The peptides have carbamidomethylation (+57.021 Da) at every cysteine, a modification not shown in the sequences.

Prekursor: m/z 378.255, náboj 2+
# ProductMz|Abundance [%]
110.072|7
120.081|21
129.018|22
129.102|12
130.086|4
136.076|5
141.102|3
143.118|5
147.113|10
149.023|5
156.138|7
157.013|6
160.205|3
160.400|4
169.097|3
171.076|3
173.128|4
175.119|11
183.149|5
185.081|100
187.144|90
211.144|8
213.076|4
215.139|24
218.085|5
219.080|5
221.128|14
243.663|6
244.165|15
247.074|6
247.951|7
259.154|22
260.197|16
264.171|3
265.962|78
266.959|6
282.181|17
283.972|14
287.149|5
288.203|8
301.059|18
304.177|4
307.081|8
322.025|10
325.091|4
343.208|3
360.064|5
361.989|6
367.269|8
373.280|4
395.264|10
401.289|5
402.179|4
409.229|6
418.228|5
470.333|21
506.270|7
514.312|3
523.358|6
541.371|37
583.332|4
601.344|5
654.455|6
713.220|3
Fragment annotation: y(1) +K 147.113; y(2) +I 260.197; y(3) +L 373.280; y(4) +P 470.333; y(5) +A 541.371; y(6) +L 654.455; b(2) +TL 215.139; y(1)-H2O 129.102; y(1)-NH3 130.086; a(2) 187.144; int(LAP) 282.181; int(LAPL) 395.264
Best hit: TLAPLIK - almost certain, 99%
Calculated monoisotopic mass: 754.4953 Da
Explained intensity: 32%
From protein: non-specific serine/threonine protein kinase (A0A0F7SV38)
Protein positions: 830-836
Organism: Phaffia rhodozyma
Observed mass: 754.495 Da
Order not shown by the fragments: none

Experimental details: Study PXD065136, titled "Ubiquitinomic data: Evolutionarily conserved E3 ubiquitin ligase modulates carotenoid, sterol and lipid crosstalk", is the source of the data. The sample comes from Phaffia rhodozyma. Experimental condition: strain: CBS 6938; genotype: wild type; material: cells; time: 12 h culture; extract: K-ε-GG ubiquitin remnant peptide enrichment. The peptides come from proteins digested with trypsin. The measurements used Q Exactive HF-X as the mass spectrometer and HCD for fragmentation.